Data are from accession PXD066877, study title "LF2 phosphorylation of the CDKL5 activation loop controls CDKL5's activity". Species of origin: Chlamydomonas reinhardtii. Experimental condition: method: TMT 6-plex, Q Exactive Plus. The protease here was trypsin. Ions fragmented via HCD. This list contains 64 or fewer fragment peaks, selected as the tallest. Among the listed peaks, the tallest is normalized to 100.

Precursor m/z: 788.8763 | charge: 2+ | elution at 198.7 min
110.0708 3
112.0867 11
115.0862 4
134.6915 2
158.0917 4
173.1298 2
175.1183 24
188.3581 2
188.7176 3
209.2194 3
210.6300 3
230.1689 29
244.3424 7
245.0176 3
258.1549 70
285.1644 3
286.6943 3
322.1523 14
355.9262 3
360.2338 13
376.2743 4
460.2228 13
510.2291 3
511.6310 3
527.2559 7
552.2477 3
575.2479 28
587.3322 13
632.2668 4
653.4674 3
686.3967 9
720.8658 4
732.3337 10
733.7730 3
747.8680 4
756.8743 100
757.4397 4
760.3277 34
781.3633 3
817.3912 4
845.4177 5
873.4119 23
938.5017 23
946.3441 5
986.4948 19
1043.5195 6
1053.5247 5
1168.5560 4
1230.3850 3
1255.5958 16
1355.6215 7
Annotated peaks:
175.1183: y1
322.1523: y2
460.2228: b2
575.2479: b3
632.2668: b4
760.3277: b5
873.4119: b6
986.4948: b7
1043.5195: b8
1255.5958: b10
158.0917: y1-NH3
258.1549: y2-CH4SO
527.2559: y5-CH4SO
938.5017: y9-CH4SO
1053.5247: y10-CH4SO
1168.5560: y11-CH4SO
732.3337: a5
845.4177: a6
756.8743: precursor-CH4SO(2+)
112.0867: Imm-R-NH3
230.1689: intact tag
Top candidate: (tmt)-DDDGQLLGPDM(ox)R
Posterior probability: 0.99
Elemental formula: C61[13C]4H106N17[15N]O25S
Calculated monoisotopic mass: 1575.7402 Da
Precursor error: -1.3 ppm
Backbone bonds with an ion: 9 of 11
From protein: Ion transport domain-containing protein (CHLRE_10g434600v5, A0A2K3DA34)
Location: 1177-1188
Observed mass: 1575.738 Da
Stretches of unproven order: D1-D2, P9-D10